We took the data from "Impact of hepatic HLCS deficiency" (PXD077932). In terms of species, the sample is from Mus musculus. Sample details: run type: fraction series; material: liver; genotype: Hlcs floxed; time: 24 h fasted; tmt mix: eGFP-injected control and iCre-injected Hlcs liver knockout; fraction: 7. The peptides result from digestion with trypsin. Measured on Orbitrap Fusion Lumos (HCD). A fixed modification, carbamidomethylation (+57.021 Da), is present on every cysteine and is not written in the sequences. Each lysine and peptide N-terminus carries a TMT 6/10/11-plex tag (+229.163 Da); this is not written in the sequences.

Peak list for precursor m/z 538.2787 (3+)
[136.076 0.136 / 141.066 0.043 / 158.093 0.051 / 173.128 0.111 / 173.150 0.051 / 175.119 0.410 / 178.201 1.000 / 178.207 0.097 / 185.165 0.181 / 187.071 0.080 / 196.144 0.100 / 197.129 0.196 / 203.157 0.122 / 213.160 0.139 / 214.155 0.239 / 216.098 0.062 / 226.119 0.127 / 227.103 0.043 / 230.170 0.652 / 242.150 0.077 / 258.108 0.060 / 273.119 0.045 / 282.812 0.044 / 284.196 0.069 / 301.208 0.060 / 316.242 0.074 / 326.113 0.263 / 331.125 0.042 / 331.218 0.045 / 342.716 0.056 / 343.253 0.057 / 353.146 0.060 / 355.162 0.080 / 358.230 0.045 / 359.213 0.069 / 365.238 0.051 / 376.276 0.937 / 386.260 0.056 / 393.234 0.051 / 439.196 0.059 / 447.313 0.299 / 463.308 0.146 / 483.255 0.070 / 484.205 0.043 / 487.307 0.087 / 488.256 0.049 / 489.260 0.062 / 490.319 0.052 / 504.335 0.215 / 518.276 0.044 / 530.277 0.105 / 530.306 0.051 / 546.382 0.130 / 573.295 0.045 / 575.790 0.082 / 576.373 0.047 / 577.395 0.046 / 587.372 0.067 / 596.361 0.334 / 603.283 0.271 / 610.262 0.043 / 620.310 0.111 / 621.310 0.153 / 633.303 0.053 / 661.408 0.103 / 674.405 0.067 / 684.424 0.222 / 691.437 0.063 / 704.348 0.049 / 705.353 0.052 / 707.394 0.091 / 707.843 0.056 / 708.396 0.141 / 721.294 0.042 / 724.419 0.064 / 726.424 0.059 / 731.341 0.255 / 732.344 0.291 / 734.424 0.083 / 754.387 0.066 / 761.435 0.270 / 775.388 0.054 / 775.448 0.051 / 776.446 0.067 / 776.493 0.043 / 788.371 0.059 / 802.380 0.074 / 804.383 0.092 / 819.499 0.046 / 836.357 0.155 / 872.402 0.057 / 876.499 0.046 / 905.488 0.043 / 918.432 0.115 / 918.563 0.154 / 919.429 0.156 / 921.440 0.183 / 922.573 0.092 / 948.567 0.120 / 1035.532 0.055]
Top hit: EEDQASQGYK (confidence 99%)
Modified residues: only the fixed ones
Molecular formula: C63[13C]8H111N15[15N]2O25
Mass error: -0.2 ppm
Bonds covered: 8 of 9
Protein: Rho GTPase-activating protein 35 (Arhgap35, Q91YM2)
Measured neutral mass: 1611.814 Da
Fragment matches: immonium Y 136.076, tag ion 230.170, a1 331.218, b1 359.213, y1 376.276, b2 488.256, y3 596.361, b3 603.283, y4-NH3 707.394, y4 724.419, b4 731.341, b5 802.380